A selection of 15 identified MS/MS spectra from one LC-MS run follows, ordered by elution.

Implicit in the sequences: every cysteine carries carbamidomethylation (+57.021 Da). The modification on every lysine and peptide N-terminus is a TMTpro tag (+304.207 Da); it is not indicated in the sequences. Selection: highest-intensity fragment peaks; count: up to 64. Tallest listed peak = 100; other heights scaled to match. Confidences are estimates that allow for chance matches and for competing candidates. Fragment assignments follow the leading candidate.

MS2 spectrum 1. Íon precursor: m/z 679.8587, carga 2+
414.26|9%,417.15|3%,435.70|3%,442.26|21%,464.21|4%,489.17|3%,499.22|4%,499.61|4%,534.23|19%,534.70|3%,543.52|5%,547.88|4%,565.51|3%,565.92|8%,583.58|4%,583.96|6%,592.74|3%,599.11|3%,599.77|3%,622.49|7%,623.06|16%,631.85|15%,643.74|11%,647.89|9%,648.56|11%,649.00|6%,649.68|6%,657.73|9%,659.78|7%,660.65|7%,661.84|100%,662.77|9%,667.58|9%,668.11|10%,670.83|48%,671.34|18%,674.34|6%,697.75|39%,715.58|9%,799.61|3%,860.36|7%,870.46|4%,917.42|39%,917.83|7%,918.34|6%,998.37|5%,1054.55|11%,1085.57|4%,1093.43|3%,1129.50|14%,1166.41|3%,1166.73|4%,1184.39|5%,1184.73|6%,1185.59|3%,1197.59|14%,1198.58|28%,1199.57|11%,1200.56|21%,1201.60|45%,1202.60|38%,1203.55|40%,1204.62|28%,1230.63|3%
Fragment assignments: a1 or y4-H2O at 414.26; b1 at 442.26; y5 at 489.17; b2 at 499.22; prec-H2O^2 at 670.83; y7 at 674.34; y9 at 860.36; b6 at 870.46; y10 at 917.42; b8 at 998.37; b9 at 1085.57; b10-H2O at 1166.73; b10 at 1184.73; b10 iso1 at 1185.59
First choice: HGGENAGASVR - 99%

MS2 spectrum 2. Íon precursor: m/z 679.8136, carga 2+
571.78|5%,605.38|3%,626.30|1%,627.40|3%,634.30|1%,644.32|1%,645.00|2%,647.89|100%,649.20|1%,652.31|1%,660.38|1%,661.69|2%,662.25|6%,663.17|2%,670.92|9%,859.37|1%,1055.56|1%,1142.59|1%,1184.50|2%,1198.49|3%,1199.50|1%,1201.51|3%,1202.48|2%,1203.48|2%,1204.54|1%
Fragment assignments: prec-H2O^2 at 670.92; b4 at 859.37; b7 at 1184.50
First choice: CM[+15.9949]SCPVER - 90%

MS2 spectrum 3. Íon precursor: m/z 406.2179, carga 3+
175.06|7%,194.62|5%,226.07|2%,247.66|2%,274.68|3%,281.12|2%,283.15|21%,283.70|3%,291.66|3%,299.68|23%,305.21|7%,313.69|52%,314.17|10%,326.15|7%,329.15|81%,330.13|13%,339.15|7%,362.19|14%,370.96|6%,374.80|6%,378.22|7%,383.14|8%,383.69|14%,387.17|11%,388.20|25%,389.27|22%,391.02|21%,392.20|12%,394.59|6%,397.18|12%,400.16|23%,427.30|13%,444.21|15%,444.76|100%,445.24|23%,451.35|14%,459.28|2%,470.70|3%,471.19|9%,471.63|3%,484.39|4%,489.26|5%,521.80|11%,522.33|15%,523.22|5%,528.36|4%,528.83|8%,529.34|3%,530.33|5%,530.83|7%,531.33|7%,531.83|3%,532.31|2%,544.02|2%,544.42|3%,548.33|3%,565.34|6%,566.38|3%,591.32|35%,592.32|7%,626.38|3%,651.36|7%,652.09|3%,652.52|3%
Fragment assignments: y1 at 175.06; b3^2 at 313.69; y3 at 329.15; b4^2 at 387.17; y4 at 444.21; b5^2 at 444.76; b2-H2O at 471.19; b2 at 489.26; b7^2 at 521.80; y5 at 591.32; y5 iso1 at 592.32; b3 at 626.38
First choice: SPHFDPGR - 99%

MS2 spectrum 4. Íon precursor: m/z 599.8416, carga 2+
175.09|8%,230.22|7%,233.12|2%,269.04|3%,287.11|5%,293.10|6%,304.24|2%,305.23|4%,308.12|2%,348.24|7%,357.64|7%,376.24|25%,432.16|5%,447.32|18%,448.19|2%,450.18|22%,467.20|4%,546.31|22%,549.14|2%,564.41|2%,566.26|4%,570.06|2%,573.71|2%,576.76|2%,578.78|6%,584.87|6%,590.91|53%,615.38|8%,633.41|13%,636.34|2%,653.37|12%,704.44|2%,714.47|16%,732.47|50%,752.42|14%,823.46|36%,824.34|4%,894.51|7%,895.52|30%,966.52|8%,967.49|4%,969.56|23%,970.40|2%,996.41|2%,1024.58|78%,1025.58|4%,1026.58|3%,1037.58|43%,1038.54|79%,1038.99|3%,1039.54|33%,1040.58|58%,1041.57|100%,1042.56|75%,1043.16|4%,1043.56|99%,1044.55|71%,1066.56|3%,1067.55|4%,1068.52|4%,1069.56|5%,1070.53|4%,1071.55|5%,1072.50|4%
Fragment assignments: y1 at 175.09; y2-NH3 at 287.11; y2 at 304.24; a1 at 348.24; b1 at 376.24; b2 at 447.32; b2 iso1 at 448.19; y3-NH3 at 450.18; y3 at 467.20; b3 at 546.31; y4 at 566.26; prec-H2O^2 at 590.91; b4-H2O at 615.38; b4 at 633.41; y5-NH3 at 636.34; y5 at 653.37; a5 at 704.44; b5-H2O at 714.47; b5 at 732.47; y6 at 752.42; y7 at 823.46; y7 iso1 at 824.34; b6 at 895.52; b7 at 1024.58; b7 iso1 at 1025.58
First choice: AAVSVYER - 99%

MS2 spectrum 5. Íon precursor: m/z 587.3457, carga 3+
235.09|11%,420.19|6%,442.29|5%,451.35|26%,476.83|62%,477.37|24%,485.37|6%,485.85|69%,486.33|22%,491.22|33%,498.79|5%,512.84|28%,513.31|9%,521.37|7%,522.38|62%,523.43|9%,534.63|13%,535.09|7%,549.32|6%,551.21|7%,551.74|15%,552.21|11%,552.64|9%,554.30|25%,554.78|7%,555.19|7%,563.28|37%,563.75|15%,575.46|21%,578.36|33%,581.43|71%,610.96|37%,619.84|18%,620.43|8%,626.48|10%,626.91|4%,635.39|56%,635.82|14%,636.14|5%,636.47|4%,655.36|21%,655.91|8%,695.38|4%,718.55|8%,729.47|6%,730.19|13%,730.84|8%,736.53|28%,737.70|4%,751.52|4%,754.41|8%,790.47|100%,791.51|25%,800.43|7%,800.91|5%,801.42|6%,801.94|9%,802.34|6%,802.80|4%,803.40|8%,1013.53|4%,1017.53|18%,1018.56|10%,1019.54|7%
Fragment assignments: y1 at 451.35; y6-H2O^2 at 476.83; y6^2 at 485.85; b2 at 491.22; b7^2 at 512.84; y2 at 522.38; y2 iso1 at 523.43; b8-H2O^2 at 554.30; b8^2 at 563.28; prec-H2O^3 at 581.43; b9-H2O^2 at 610.96; b9^2 at 619.84; y9-H2O^2 at 626.48; y9^2 at 635.82; b10^2 at 655.36; y4-H2O at 718.55; y4 at 736.53; y4 iso1 at 737.70; b5 at 790.47; b5 iso1 at 791.51
First choice: ADLGEPHTIAK - 99%

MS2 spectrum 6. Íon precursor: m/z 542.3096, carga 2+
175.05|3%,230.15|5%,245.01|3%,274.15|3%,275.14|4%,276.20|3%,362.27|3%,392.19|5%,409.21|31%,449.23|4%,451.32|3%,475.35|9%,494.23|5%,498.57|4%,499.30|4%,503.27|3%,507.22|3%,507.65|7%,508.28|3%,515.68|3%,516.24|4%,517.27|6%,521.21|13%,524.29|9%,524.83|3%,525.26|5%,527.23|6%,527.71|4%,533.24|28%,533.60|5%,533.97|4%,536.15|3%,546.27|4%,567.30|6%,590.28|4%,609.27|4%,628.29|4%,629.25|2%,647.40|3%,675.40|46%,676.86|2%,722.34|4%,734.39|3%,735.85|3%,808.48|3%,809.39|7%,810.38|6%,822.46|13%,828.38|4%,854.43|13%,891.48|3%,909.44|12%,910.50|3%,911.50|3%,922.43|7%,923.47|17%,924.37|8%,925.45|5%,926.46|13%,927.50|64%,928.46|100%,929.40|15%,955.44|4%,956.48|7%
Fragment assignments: y1 at 175.05; b1 at 362.27; y3-NH3 at 392.19; y3 at 409.21; b2 at 475.35; y4-NH3 at 521.21; prec-H2O^2 at 533.24; b3 at 546.27; y5 at 609.27; a4 at 647.40; b4 at 675.40; y6 at 722.34; b5 at 822.46; b6-H2O at 891.48; b6 at 909.44; b6 iso1 at 910.50
First choice: GLAEFSR - 99%

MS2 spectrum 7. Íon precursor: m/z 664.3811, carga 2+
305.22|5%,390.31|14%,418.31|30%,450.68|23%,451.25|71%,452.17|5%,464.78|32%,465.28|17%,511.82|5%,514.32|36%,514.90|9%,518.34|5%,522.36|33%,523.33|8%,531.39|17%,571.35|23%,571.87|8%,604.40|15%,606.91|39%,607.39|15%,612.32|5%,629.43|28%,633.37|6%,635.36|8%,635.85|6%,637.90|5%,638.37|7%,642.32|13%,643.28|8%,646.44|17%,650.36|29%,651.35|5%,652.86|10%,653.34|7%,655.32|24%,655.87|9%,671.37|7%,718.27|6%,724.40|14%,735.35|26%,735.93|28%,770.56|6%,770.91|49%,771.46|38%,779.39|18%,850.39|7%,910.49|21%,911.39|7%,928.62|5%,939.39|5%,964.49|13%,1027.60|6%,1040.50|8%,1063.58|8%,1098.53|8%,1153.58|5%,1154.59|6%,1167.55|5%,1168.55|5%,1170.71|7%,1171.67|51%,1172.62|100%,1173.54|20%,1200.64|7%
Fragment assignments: a1 at 390.31; b1 at 418.31; b3 at 604.40; y5-H2O at 635.36; y5 at 653.34; prec-H2O^2 at 655.32; y6 at 724.40; y8 at 910.49; y8 iso1 at 911.39; b6 at 939.39; b7 at 1040.50; b8 at 1153.58
First choice: LGEATYTLR - 90%

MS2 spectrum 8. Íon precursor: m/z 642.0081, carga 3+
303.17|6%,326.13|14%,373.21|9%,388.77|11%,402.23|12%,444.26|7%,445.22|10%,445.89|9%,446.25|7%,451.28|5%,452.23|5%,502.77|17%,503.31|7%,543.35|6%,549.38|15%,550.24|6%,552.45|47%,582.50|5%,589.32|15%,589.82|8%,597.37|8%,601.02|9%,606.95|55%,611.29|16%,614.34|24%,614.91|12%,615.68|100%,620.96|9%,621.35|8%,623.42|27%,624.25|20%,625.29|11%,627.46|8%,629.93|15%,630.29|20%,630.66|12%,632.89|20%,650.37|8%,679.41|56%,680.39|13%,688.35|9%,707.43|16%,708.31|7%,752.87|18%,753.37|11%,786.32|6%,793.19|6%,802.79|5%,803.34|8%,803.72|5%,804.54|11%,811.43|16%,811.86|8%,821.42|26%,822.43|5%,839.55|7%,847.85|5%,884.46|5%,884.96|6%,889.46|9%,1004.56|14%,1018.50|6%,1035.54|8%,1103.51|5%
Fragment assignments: y2 at 303.17; y3 at 402.23; b7^2 at 502.77; b8-H2O^2 at 543.35; y4 at 549.38; b8^2 at 552.45; y11-H2O^2 at 614.34; y11^2 at 623.42; y5 at 650.37; b4 at 679.41; b4 iso1 at 680.39; b11^2 or y12^2 at 688.35; y6 at 707.43; y6 iso1 at 708.31; b13^2 at 811.43; y7 at 821.42; y7 iso1 at 822.43; b6 at 889.46; b7 at 1004.56; y9-NH3 at 1018.50; y9 at 1035.54; b8 at 1103.51
First choice: SGTEPIDVNGTFVQR - 99%

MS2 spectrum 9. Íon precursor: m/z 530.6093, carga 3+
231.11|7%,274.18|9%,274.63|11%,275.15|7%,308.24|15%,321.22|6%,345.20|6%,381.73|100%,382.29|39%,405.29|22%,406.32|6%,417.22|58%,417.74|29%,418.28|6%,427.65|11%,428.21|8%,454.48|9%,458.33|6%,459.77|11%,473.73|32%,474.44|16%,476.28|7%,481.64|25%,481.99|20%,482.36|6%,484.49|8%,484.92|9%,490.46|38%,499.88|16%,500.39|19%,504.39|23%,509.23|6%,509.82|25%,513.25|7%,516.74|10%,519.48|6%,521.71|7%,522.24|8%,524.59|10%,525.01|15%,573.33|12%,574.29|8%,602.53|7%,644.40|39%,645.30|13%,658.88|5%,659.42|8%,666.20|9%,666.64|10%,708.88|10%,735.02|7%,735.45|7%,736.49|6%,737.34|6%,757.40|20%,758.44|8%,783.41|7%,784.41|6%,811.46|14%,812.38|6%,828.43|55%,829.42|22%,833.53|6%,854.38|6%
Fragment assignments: y2 at 274.18; b5^2 at 427.65; y4 at 458.33; b6-H2O^2 at 500.39; b6^2 at 509.23; y5 at 573.33; b9^2 at 658.88; b4 at 783.41; b5 at 854.38
First choice: YEGEAYDALVR - 90%

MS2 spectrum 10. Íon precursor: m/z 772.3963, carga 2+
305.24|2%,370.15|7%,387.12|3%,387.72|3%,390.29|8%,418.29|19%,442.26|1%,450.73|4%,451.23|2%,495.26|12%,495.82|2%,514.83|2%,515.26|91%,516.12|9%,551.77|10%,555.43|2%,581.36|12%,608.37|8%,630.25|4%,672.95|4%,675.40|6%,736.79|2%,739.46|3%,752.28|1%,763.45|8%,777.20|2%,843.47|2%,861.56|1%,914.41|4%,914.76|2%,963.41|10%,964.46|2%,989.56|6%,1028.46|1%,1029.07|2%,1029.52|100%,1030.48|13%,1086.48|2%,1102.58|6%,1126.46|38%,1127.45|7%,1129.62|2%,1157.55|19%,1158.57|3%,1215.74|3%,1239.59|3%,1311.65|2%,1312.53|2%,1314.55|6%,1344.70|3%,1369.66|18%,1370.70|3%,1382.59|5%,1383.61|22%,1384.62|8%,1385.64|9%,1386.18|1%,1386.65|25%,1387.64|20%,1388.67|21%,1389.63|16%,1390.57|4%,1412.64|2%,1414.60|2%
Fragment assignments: y3-NH3 at 370.15; y3 at 387.12; a1 at 390.29; b1 at 418.29; y5 at 515.26; y5 iso1 at 516.12; b2 at 581.36; y6 at 630.25; a3 at 739.46; prec-H2O^2 at 763.45; b4 at 914.41; y8 at 963.41; y8 iso1 at 964.46; b5 at 1029.52; b5 iso1 at 1030.48; b6 at 1086.48; y9 at 1126.46; y9 iso1 at 1127.45; a7 at 1129.62; b7 at 1157.55; b7 iso1 at 1158.57; b9 at 1369.66; b9 iso1 at 1370.70
First choice: IYWFDGAPDR - 99%

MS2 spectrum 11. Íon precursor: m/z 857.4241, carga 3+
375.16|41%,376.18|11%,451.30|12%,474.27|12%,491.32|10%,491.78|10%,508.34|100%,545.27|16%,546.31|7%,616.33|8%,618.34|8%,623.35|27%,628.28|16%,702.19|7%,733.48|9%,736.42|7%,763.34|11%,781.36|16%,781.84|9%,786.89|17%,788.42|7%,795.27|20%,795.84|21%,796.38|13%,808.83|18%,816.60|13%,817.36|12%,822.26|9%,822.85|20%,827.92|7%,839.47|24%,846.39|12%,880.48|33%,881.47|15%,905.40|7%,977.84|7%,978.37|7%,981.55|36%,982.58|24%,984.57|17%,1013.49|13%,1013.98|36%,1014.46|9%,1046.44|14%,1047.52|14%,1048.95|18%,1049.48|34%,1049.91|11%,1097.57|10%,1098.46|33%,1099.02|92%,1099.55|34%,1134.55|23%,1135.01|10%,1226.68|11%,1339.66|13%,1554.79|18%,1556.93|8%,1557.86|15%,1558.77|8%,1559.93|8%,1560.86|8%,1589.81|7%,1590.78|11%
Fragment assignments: y3 at 375.16; y3 iso1 at 376.18; y4 at 474.27; b6^2 at 491.32; y5 at 545.27; y5 iso1 at 546.31; y6 at 616.33; b11^2 or b4-H2O at 763.34; b4 at 781.36; y14^2 at 795.84; b5 at 880.48; b5 iso1 at 881.47; b14^2 at 977.84; b6 at 981.55; b6 iso1 at 982.58; b15^2 at 1013.98; y9 at 1046.44; b16^2 at 1049.48; b17^2 at 1099.02; b18^2 at 1134.55; y14 at 1589.81
First choice: EVFTVTPTDTEEDWAAVAER - 90%

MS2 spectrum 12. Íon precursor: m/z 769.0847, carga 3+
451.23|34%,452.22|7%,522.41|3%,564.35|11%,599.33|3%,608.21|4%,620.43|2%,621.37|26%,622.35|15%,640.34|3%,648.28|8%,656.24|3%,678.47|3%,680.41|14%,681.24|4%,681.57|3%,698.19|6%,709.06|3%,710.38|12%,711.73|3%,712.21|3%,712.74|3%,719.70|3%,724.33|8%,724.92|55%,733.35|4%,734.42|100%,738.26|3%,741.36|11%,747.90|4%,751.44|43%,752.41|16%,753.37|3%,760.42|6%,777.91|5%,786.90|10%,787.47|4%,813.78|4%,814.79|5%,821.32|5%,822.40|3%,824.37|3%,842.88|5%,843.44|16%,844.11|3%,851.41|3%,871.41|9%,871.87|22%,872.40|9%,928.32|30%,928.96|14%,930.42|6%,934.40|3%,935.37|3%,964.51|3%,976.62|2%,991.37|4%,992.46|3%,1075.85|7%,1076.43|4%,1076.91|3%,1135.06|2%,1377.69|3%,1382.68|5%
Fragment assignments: y1 at 451.23; y1 iso1 at 452.22; y2 at 564.35; y3 at 621.37; b3 at 680.41; b3 iso1 at 681.24; b4-H2O at 733.35; y4 at 734.42; b4 at 751.44; b4 iso1 at 752.41; b12^2 at 842.88; b13^2 at 871.87; b14^2 at 928.32; b6 at 976.62
First choice: DFIAPQGM[+15.9949]FEDLGLK - 99%

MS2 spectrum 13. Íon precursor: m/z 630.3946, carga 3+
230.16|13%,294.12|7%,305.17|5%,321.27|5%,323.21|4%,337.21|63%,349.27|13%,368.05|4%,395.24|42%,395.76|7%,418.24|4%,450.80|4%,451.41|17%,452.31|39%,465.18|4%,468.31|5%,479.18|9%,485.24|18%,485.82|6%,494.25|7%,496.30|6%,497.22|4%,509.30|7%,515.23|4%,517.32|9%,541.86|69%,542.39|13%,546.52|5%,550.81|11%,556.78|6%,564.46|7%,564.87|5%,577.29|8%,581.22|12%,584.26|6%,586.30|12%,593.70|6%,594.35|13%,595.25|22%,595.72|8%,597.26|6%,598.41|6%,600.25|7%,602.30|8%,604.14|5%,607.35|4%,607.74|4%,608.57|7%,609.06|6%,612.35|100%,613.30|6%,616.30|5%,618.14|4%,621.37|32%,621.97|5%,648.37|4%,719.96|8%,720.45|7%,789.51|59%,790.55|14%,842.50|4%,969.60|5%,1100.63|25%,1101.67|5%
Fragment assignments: y4^2 at 395.24; b1 at 418.24; b6^2 at 450.80; y1 at 451.41; b7-H2O^2 at 485.24; b7^2 at 494.25; b2 at 515.23; b8-H2O^2 at 541.86; b8^2 at 550.81; y2 at 564.46; b3-NH3 at 612.35; b3-NH3 iso1 at 613.30; b11^2 at 719.96; y4 at 789.51; y4 iso1 at 790.55; b7-H2O at 969.60; b8 at 1100.63; b8 iso1 at 1101.67
First choice: LPNISASIPQLK - 90%

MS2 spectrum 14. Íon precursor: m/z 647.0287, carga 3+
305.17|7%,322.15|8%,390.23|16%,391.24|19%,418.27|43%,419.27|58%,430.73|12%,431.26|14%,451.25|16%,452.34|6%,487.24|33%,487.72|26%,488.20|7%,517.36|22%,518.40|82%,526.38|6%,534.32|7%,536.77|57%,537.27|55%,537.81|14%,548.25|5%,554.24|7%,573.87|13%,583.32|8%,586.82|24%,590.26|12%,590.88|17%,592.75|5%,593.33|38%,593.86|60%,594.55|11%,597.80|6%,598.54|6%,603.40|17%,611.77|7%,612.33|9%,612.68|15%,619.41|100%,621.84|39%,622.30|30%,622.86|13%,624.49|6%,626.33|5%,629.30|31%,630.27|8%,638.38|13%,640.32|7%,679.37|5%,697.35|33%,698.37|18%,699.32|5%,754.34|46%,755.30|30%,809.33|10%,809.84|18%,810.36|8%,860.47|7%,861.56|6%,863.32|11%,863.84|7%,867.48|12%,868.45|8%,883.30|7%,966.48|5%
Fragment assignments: y2-NH3 at 305.17; y2 at 322.15; y3-H2O at 451.25; y3-H2O iso1 at 452.34; b8^2 at 536.77; b3 at 548.25; y4 at 583.32; b9^2 at 593.86; b10^2 at 621.84; y5 at 640.32; y6 at 697.35; y6 iso1 at 698.37; y7 at 754.34; b14^2 at 809.84; b6 at 860.47; y8 at 867.48; y8 iso1 at 868.45; y9 at 966.48
First choice: DGAQIAIVIGGGNFFR - 90%

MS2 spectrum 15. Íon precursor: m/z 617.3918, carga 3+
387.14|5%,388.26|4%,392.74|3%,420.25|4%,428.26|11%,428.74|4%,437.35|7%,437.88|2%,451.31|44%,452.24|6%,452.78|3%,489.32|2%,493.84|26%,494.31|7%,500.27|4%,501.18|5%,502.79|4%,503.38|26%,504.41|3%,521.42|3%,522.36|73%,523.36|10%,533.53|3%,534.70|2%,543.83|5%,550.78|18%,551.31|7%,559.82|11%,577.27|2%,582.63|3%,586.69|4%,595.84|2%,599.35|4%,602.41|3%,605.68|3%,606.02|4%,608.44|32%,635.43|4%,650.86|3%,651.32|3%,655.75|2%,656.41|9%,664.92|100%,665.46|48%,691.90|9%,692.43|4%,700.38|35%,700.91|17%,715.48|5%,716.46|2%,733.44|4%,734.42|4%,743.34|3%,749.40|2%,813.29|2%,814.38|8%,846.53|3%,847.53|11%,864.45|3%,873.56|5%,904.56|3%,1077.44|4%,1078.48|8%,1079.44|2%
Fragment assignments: b6-H2O^2 at 428.26; y1 at 451.31; y1 iso1 at 452.24; y6^2 at 489.32; b7^2 at 493.84; b2 at 503.38; y2 at 522.36; y2 iso1 at 523.36; b8^2 at 551.31; y8-NH3^2 or y8-H2O^2 at 559.82; b3 at 602.41; b9^2 at 608.44; y3 at 635.43; b10^2 at 664.92; b11-H2O^2 or b11-NH3^2 at 691.90; b11^2 at 700.38; b4 at 715.48; b4 iso1 at 716.46; y4 at 749.40; y5-H2O at 846.53; y5-NH3 at 847.53; y5 at 864.45; b6 at 873.56
First choice: VVVISAIDNLAK - 99%

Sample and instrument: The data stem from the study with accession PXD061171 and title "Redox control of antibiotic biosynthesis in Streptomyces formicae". The sample derives from Streptomyces formicae. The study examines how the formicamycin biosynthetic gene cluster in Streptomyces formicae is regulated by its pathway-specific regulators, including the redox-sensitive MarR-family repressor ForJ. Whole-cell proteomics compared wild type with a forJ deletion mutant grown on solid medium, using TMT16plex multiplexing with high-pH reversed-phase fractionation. The sample: material: whole-cell biomass; medium: SFM agar; time: 5 days growth. The digestion used trypsin. The mass spectrometer used was Orbitrap Eclipse, with CID as the fragmentation method. Low-resolution MS/MS; allow 0.5 m/z on fragment masses.